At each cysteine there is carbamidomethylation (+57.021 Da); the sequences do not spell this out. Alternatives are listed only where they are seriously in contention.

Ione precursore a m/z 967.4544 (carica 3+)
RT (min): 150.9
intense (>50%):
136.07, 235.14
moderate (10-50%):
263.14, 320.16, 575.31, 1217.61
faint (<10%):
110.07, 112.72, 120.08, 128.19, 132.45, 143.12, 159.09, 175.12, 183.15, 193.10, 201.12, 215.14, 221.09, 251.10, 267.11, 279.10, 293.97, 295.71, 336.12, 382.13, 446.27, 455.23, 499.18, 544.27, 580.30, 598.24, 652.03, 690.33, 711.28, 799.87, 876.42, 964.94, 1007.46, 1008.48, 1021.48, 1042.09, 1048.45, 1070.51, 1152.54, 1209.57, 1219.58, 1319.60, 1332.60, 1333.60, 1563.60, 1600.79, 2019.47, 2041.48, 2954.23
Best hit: VYGYDYVLSIEHEDPIMSIDEGLSR
Confidence: probable
Monoisotopic mass: 2899.3586 Da | Precursor error: -5.9 ppm | Backbone bonds with an ion: 8 of 24 | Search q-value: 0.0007 | Measured neutral mass: 2899.341 Da
Fragment ions: 110.07 -> immonium H | 136.07 -> immonium Y | 175.12 -> y1 | 193.10 -> internal YG-CO | 201.12 -> internal LS | 221.09 -> internal YG | 235.14 -> a2 | 251.10 -> internal YD-CO | 263.14 -> b2 | 267.11 -> internal EH | 279.10 -> internal YD | 320.16 -> b3 | 336.12 -> internal GYD | 382.13 -> internal HED | 499.18 -> internal YGYD | 544.27 -> y5-NH3 | 598.24 -> b5 | 799.87 -> y14^2 | 1007.46 -> y9 | 1209.57 -> y21^2 | 1217.61 -> y11 | 1319.60 -> y23^2

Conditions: Protease for the digest: trypsin. The instrument was Q Exactive, and the fragmentation method was HCD.